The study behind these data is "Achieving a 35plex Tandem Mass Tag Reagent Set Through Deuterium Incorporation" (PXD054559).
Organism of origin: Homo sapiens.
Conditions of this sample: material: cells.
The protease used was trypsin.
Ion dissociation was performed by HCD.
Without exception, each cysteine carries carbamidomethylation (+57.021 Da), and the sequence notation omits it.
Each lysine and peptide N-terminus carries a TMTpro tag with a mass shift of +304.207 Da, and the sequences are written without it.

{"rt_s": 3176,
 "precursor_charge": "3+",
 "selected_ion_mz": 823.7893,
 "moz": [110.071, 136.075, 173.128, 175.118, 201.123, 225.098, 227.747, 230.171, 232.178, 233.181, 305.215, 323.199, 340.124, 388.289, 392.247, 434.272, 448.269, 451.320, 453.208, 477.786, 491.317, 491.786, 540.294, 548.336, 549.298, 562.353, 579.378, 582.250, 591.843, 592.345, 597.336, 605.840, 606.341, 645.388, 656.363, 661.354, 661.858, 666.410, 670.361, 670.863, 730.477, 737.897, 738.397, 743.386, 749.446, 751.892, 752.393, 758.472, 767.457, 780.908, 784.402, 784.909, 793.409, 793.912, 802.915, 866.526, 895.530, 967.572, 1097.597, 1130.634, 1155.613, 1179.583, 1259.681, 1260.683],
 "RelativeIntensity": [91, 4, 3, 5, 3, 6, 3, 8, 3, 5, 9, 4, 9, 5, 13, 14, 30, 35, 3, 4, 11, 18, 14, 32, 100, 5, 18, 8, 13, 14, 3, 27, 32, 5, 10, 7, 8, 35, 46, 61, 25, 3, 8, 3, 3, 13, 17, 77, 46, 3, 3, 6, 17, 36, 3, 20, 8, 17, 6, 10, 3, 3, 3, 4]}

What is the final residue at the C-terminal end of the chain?
Lysine [K].

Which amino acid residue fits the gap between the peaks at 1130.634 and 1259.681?
The spacing of 129.047 matches glutamate (E), whose residue mass is 129.043.

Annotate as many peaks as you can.
mz,ion
451.320,y_1
579.378,y_2
666.410,y_3
767.457,y_4
866.526,y_5
967.572,y_6
1130.634,y_7
1259.681,y_8
392.247,b_1
491.317,b_2
548.336,b_3
645.388,b_4
758.472,b_5
895.530,b_6
448.269,b_6²⁺
491.786,b_7²⁺
1097.597,b_8
549.298,b_8²⁺
605.840,b_9²⁺
670.361,b_10²⁺
751.892,b_11²⁺
562.353,y_2-NH3
749.446,y_4-H2O
540.294,b_8-H2O²⁺
661.354,b_10-H2O²⁺
793.409,b_12-H2O²⁺
730.477,a_5
173.128,int. TV-CO
201.123,int. TV
225.098,int. HS
340.124,int. HSD
453.208,int. LHSD
110.071,Imm-H
136.075,Imm-Y
305.215,intact tag
606.341,b_9²⁺ isotope
661.858,b_10-H2O²⁺ isotope
670.863,b_10²⁺ isotope
752.393,b_11²⁺ isotope
1260.683,y_8 isotope

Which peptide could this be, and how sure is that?
SVGPLHSDLEYTVTSQK (0.99)

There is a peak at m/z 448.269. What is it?
Peak m/z 448.269 -> b_6²⁺: the first 6 residues (SVGPLH), charge 2+.

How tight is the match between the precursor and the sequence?
Error in ppm: +2.1 (calculated m/z 823.7875).

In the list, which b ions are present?
b1, b2, b3, b4, b5, b6, b7, b8, b9, b10 and b11.

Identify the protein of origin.
BOS complex subunit NOMO1 (NOMO1, Q15155), residues 839 to 855; it is shared, with other genes numbering 2.